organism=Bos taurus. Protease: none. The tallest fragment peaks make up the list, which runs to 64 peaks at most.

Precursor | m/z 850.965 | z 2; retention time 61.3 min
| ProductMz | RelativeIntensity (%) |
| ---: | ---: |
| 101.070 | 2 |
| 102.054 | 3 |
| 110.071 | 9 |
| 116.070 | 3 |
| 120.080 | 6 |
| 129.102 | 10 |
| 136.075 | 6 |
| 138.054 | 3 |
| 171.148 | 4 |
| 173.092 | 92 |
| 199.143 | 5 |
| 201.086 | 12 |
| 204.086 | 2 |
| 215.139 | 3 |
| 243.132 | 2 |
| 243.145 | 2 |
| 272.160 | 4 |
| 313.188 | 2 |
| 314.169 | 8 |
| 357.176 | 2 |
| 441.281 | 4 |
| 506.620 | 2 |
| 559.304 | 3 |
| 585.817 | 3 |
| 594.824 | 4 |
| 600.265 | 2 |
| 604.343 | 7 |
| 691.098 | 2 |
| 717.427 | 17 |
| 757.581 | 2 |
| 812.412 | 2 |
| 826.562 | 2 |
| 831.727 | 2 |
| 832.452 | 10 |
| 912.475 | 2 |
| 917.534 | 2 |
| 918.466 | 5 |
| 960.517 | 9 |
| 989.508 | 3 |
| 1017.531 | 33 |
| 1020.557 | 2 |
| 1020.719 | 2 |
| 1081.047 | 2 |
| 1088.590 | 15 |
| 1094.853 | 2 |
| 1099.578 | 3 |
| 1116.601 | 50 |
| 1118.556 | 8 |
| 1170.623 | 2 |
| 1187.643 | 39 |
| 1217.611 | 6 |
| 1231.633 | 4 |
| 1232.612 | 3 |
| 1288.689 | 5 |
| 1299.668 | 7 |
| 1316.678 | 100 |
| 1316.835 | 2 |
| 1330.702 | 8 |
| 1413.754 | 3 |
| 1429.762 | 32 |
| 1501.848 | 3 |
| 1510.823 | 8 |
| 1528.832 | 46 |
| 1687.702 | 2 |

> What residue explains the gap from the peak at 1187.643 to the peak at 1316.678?
They sit 129.035 apart, and that matches glutamate (E) (residue mass 129.043).

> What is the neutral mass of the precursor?
Evaluating 2 × (m/z − 1.00728) gives 1699.915 Da.

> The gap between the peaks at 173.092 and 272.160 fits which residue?
The gap comes to 99.068. The residue that fits is valine (V), residue mass 99.068.

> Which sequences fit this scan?
1. VVNKYIDQGVAELVPG: near certain, 99%

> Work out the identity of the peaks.
y2 at 173.092; y3 at 272.160; b2 at 199.143; b3 at 313.188; b4 at 441.281; b5 at 604.343; b6 at 717.427; b7 at 832.452; b8 at 960.517; b9 at 1017.531; b10 at 1116.601; b11 at 1187.643; b12 at 1316.678; b13 at 1429.762; b14 at 1528.832; b10-17 at 1099.578; b14-18 at 1510.823; a2 at 171.148; a12 at 1288.689; internal AE at 201.086; internal EL-28 at 215.139; internal EL at 243.132; internal NK at 243.145; internal AEL at 314.169; internal IDQ at 357.176; Imm-Q at 101.070; Imm-E at 102.054; Imm-Y at 136.075

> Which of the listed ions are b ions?
b2, b3, b4, b5, b6, b7, b8, b9, b10, b11, b12, b13 and b14.

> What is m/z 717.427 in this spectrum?
The identity of the m/z 717.427 peak is b6: the first 6 residues (VVNKYI), charge 1+.